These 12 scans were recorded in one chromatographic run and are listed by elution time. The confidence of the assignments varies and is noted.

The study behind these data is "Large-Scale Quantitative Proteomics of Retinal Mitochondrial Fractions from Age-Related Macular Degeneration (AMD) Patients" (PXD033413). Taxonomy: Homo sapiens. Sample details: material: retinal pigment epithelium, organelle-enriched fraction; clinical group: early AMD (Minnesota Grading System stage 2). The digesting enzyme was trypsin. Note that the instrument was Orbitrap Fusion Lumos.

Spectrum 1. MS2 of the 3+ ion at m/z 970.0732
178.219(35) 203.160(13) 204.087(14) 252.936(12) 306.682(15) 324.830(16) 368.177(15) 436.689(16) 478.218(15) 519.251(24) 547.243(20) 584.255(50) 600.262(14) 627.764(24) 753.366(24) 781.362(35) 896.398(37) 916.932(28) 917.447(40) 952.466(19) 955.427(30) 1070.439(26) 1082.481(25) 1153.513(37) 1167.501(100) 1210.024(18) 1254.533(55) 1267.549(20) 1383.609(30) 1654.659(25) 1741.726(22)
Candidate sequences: {"SPEGPREEEAAGGEEESPDS(+27.99)SPHGEASR": "15%", "SPEGPREEEAAGGEEESPDSS(+27.99)PHGEASR": "15%", "SPEGPREEEAAGGEEESPDSSPHGEAS(+27.99)R": "10%"}
Precursor neutral mass: 2907.198 Da
Marked peaks, taking the likeliest candidate:
mz,ion
368.18,b7-H2O^2+
478.22,y9^2+
519.25,y5
584.26,y11^2+
627.76,y12^2+
753.37,b7
955.43,y9
1070.44,y10
1082.48,b10
1153.51,b11
1167.50,y11
1254.53,y12
1267.55,b13
1654.66,b16
1741.73,b17

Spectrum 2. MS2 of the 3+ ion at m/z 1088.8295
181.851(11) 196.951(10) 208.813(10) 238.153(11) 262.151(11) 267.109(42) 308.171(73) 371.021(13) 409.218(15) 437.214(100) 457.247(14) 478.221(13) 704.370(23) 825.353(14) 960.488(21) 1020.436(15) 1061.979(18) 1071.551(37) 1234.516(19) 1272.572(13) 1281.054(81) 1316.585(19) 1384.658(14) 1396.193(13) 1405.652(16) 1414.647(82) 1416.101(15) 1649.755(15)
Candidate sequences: {"VAHEPVAPPEDKESESEAKVDGETASD(-18.01)SESR": "20%", "VAHEPVAPPEDKESESEAKVDGET(-18.01)ASDSESR": "10%", "VAHEPVAPPEDKESESEAKVDGETAS(-18.01)DSESR": "5%"}
Precursor neutral mass: 3263.467 Da
Marked peaks, taking the likeliest candidate:
mz,ion
262.15,y2
267.11,int HE
308.17,b3
409.22,a4
437.21,b4
478.22,y4
704.37,b7
825.35,y16^2+
1020.44,y10
1061.98,y20^2+
1234.52,y12
1281.05,y24^2+
1316.59,y25^2+
1405.65,y27-H2O^2+
1414.65,y27^2+
1649.76,y16

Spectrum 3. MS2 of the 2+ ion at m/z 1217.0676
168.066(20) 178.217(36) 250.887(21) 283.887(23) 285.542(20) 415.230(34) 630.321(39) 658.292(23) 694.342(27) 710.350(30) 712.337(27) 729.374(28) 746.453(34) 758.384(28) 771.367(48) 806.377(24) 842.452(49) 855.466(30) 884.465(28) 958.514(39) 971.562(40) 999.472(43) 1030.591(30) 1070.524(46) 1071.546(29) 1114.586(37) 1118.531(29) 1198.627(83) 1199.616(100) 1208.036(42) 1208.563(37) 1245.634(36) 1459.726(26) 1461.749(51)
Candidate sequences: {"PTSESKEDQWMGVTVQSQGPGGK": "90%"}
Precursor error: -2.9 ppm
Cleavages seen: 6 of 22
Protein's organism: Homo sapiens
Precursor neutral mass: 2432.121 Da
Termini: one end was not made by the enzyme
Marked peaks:
mz,ion
415.23,y5
630.32,b6
758.38,y8
771.37,y15-H2O^2+
958.51,y10
1114.59,y12
1208.56,precursor-NH3^2+
1245.63,y13

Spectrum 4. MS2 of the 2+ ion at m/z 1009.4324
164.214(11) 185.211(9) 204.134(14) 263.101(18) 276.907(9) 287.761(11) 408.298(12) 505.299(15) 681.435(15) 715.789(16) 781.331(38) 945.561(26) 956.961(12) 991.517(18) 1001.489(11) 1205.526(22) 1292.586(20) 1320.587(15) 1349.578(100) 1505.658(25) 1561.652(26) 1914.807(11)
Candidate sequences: {"FDYSGVGSSD(-18.01)GNSEESTLGK": "20%", "FDYSGVGSS(-18.01)DGNSEESTLGK": "5%", "FDYSGVGSSDGNS(-18.01)EESTLGK": "5%"}
Precursor neutral mass: 2016.850 Da
Marked peaks, taking the likeliest candidate:
mz,ion
204.13,y2
263.10,b2
505.30,y5
1205.53,y12
1349.58,y14
1505.66,y16

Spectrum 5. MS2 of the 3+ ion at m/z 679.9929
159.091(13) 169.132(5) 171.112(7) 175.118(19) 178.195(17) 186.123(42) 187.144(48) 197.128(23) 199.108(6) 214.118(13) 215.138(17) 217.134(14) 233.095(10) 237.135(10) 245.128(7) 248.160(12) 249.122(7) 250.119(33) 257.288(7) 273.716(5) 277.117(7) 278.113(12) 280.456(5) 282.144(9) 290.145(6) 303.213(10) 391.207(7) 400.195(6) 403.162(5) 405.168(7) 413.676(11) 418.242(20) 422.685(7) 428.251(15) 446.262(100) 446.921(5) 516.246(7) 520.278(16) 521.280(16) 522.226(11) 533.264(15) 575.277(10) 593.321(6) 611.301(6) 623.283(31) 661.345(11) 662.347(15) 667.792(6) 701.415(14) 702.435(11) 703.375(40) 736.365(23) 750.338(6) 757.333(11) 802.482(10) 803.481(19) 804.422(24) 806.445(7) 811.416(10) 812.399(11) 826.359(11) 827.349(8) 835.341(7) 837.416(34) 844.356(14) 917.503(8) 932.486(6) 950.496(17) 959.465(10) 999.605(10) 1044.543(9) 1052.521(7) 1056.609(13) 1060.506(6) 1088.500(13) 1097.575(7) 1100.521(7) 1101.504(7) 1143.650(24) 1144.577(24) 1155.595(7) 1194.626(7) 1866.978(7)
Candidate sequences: {"VHYENNSPFLTITS(+27.99)MTR": "60%", "VHYENNSPFLTITSMT(+27.99)R": "25%"}
Protein's organism: Homo sapiens
Precursor neutral mass: 2036.957 Da
Marked peaks, taking the likeliest candidate:
mz,ion
175.12,y1
237.14,b2
400.20,b3
413.68,b7-H2O^2+
422.69,b7^2+
522.23,y4
623.28,y5
736.37,y6
757.33,b6
826.36,b7-H2O
837.42,y7
844.36,b7
932.49,y8-H2O
950.50,y8
1088.50,b9
1097.58,y9
1194.63,y10

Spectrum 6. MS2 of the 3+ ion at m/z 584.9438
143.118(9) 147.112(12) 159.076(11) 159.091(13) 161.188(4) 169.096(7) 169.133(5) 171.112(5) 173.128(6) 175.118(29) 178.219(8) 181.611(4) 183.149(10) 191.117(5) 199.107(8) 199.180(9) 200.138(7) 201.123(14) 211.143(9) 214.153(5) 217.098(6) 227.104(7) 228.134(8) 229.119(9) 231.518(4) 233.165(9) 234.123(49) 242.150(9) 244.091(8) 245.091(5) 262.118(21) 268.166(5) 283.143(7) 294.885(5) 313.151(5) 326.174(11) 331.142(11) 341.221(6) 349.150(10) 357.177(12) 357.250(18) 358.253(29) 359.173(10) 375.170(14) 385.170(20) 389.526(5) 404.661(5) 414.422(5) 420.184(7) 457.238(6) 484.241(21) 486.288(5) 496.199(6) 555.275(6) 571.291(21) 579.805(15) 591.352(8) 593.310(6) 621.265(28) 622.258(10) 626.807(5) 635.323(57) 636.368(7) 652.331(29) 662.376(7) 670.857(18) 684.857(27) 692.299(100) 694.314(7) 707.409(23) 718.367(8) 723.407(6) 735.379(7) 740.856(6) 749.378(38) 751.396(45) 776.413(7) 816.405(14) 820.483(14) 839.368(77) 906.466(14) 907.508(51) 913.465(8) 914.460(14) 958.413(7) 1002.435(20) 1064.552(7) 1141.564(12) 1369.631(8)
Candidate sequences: {"APVPTGEVYFAD(-18.01)SFDR": "40%", "APVPTGEVYFADSFD(-18.01)R": "40%", "APVPTGEVYFADS(-18.01)FDR": "10%"}
Protein's organism: Homo sapiens
Precursor neutral mass: 1751.810 Da
Marked peaks, taking the likeliest candidate:
mz,ion
169.10,b2
175.12,y1
268.17,b3
385.17,int PTGE
420.18,y7^2+
484.24,int PTGEV
621.27,y5
652.33,b7
692.30,y6
723.41,a8
751.40,b8
839.37,y7
914.46,b9
1002.44,y8

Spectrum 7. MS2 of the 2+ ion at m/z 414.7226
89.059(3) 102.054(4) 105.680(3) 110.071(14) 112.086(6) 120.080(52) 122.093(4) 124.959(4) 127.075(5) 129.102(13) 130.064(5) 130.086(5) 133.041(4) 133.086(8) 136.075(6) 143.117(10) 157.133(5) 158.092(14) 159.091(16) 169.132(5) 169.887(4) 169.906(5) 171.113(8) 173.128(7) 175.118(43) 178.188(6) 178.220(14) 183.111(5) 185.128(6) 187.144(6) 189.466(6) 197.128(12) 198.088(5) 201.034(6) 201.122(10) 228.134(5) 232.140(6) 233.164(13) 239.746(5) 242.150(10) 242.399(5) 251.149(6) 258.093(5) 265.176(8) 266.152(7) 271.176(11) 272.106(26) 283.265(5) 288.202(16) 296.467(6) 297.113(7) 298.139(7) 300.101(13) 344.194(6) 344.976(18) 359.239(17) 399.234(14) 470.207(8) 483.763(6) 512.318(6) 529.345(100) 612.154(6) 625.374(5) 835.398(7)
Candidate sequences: {"C(+39.99)GVLGALR": "60%"}
Precursor neutral mass: 827.431 Da
Marked peaks:
mz,ion
112.09,Imm-R-NH3
143.12,int LG-CO
157.13,int AL-CO
158.09,y1-NH3
171.11,int LG
175.12,y1
185.13,int AL
201.03,b2
242.15,int LGA
265.18,y5^2+
271.18,y2-NH3
272.11,a3
288.20,y2
300.10,b3
359.24,y3
399.23,y4-NH3
470.21,b5
512.32,y5-NH3
529.35,y5

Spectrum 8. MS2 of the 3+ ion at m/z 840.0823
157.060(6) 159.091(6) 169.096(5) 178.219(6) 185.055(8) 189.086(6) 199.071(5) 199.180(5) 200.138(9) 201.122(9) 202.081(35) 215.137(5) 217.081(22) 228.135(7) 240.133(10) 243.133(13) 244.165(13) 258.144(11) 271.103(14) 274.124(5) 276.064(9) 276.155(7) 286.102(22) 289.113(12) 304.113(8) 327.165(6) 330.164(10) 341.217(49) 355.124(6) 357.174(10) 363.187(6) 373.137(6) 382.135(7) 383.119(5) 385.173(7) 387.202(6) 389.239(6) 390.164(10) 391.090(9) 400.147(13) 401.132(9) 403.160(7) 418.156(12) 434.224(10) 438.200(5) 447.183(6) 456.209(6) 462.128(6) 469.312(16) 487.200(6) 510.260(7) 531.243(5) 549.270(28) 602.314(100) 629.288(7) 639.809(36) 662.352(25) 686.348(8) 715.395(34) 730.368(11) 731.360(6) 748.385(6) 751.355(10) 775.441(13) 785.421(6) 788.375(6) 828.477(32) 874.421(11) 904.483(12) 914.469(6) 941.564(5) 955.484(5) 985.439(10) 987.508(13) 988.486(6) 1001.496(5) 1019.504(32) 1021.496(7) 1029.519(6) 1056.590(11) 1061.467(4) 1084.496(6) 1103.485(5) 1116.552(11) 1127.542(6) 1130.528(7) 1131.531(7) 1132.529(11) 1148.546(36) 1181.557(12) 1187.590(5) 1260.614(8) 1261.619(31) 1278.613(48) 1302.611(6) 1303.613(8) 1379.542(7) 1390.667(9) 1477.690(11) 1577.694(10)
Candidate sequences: {"AKPYEGS(+27.99)ILEADC(+57.02)DILIPAASEK": "80%"}
Precursor neutral mass: 2517.225 Da
Marked peaks:
mz,ion
200.14,b2
240.13,int PAA
258.14,y2-H2O
276.16,y2
327.17,int PAAS
363.19,y3
390.16,int PYE
391.09,int DC(+57.02)D
434.22,y4
447.18,int PYEG
456.21,int PAASE
462.13,int ADC(+57.02)D
602.31,y6
629.29,b6-NH3
715.40,y7
828.48,y8
874.42,b8
941.56,y9
987.51,b9
1021.50,y19-NH3^2+
1056.59,y10
1116.55,b10
1187.59,b11
1302.61,b12
1303.61,b12 isotope
1577.69,b14

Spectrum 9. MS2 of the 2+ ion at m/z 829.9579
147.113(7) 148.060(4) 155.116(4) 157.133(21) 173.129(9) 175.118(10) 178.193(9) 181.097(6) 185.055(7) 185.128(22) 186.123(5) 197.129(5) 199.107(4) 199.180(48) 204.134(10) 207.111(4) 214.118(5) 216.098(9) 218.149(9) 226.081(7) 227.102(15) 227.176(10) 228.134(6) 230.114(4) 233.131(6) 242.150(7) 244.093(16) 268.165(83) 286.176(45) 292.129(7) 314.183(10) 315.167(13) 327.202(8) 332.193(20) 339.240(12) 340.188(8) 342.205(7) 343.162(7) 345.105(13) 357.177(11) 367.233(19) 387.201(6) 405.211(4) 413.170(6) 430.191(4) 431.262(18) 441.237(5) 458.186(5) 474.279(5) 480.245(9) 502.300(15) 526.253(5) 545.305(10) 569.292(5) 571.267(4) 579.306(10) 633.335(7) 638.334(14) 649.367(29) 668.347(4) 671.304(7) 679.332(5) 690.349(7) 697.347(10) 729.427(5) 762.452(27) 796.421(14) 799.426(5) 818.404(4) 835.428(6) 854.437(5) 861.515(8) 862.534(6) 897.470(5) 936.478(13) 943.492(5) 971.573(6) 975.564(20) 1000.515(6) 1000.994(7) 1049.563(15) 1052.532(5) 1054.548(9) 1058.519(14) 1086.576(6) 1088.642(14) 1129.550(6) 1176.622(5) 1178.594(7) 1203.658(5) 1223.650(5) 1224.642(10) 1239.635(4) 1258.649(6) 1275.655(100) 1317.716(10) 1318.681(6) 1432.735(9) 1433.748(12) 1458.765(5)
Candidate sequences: {"LIDNN(+0.98)INVIFAVQGK": "80%", "LIDN(+0.98)NINVIFAVQGK": "20%"}
Protein's organism: Homo sapiens
Precursor neutral mass: 1657.901 Da
Marked peaks, taking the likeliest candidate:
mz,ion
147.11,y1
186.12,y2-H2O
199.18,a2
204.13,y2
227.18,b2
314.18,y3-H2O
315.17,y3-NH3
327.20,int INV
332.19,y3
342.21,b3
343.16,int IDN
345.11,int DNN(+0.98)
431.26,y4
458.19,int IDNN(+0.98)
502.30,y5
571.27,b5
649.37,y6
762.45,y7
861.52,y8
897.47,b8
975.56,y9
1088.64,y10
1203.66,y11
1317.72,y12
1432.74,y13
1433.75,y13 isotope

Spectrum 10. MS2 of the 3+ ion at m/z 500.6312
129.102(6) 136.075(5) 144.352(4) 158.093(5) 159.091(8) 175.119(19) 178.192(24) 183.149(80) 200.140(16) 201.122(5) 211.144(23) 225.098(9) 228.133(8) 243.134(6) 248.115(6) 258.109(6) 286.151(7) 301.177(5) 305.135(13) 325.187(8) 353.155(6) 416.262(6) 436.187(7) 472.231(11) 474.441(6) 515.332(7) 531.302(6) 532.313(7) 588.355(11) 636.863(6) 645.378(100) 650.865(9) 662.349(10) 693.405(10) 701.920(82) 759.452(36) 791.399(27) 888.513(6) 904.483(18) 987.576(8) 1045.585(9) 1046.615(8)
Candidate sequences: {"PLNLFRPFVLQR": "99%"}
Precursor error: -3.7 ppm
Cleavages seen: 7 of 11
Protein's organism: Homo sapiens
Precursor neutral mass: 1498.872 Da
Termini: one end was not made by the enzyme
Marked peaks:
mz,ion
158.09,y1-NH3
175.12,y1
183.15,a2
200.14,int LN-CO
211.14,b2
228.13,int LN
286.15,y2-NH3
325.19,b3
416.26,y3
515.33,y4
531.30,int NLFR
588.36,y9^2+
636.86,y10-NH3^2+
645.38,y10^2+
693.41,y11-NH3^2+
701.92,y11^2+
759.45,y6

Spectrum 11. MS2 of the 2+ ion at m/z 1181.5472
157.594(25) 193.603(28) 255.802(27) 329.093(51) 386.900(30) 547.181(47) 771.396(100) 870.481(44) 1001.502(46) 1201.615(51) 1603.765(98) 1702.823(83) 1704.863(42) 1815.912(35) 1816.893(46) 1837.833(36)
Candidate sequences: {"EGC(+57.02)EAIVDTGT(+27.99)SLMVGPVDEVR": "20%", "EGC(+57.02)EAIVDT(+27.99)GTSLMVGPVDEVR": "15%"}
Precursor neutral mass: 2361.080 Da
Marked peaks, taking the likeliest candidate:
mz,ion
329.09,b3-H2O
547.18,b5
771.40,y7
1001.50,y9
1201.62,y11
1603.77,y15
1702.82,y16
1815.91,y17

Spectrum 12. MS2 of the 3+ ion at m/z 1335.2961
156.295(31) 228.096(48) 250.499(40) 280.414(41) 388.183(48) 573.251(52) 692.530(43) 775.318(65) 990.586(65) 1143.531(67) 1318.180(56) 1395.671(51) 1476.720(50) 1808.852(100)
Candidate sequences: {"ASSAAPGYFAEYALGNDLHQDGGLLLNNPSALAMHEC(+57.02)K with an M+1 precursor": "40%", "ASSAAPGYFAEYALGNDLHQDGGLLLNN(+0.98)PSALAMHEC(+57.02)K": "5%", "ASSAAPGYFAEYALGN(+0.98)DLHQDGGLLLNNPSALAMHEC(+57.02)K": "5%"}
Precursor neutral mass: 4002.866 Da (M+1 peak)
Marked peaks, taking the likeliest candidate:
mz,ion
228.10,b3-H2O
388.18,b5
573.25,y4
775.32,y6
1143.53,y10